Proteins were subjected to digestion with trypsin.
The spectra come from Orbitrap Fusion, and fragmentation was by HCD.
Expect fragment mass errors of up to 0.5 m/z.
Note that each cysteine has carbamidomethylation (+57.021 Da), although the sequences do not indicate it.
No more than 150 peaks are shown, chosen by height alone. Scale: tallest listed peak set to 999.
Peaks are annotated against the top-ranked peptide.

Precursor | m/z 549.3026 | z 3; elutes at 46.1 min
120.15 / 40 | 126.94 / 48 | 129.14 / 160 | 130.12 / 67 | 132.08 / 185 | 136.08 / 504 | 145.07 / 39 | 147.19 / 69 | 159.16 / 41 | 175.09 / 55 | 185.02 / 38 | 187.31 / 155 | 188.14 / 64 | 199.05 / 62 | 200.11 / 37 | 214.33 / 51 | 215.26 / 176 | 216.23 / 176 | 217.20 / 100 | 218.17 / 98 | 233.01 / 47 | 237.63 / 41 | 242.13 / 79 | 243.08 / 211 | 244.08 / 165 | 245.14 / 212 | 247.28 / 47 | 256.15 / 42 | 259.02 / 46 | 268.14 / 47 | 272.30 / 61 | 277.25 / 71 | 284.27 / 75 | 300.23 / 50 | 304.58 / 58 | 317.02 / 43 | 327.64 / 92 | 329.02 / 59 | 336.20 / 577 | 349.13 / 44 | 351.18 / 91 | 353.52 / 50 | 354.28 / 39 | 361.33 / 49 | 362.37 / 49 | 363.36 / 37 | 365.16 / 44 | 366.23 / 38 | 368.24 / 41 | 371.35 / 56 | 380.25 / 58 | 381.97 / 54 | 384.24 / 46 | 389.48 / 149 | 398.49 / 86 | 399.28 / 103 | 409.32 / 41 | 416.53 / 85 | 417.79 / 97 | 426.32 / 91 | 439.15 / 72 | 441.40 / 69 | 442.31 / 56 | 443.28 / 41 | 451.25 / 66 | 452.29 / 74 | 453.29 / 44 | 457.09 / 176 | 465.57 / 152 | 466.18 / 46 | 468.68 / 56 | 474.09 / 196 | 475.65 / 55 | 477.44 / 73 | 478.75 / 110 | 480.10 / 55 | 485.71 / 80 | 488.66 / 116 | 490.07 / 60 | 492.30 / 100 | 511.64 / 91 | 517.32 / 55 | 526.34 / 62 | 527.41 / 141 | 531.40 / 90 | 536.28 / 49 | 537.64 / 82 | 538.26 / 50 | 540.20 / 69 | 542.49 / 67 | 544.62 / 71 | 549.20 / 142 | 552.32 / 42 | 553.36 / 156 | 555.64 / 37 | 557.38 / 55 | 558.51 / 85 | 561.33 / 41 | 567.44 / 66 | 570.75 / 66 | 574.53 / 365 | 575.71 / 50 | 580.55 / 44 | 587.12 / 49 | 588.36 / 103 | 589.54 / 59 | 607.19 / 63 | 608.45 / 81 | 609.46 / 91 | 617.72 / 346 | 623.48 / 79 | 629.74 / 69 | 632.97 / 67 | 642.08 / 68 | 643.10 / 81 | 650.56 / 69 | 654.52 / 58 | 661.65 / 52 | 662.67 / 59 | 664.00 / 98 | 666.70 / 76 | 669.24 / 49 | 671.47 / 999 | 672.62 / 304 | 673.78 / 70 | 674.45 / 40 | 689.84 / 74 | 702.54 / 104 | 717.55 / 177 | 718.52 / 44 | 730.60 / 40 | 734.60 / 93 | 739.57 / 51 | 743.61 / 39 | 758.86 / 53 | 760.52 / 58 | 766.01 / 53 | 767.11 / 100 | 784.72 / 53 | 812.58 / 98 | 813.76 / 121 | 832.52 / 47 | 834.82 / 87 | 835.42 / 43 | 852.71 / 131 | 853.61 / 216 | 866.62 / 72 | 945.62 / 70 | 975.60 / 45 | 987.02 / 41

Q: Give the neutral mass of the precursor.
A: Evaluating 3 × (m/z − 1.00728) gives 1644.886 Da.

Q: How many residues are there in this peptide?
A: Residue count: 14.

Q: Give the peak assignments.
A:
389.48  y(3)
574.53  y(5)
671.47  y(6)
336.20  y(6)++
417.79  y(7)++
702.54  y(12)++
767.11  y(13)++
243.08  b(2)
812.58  b(7)
975.60  b(8)
488.66  b(8)++
215.26  a(2)
136.08  immonium Y
575.71  y(5) isotope
672.62  y(6) isotope

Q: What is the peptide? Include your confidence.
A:
  LEAKLEQYPGQLTR [99%]

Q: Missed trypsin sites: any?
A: The sequence shows 1: after K4.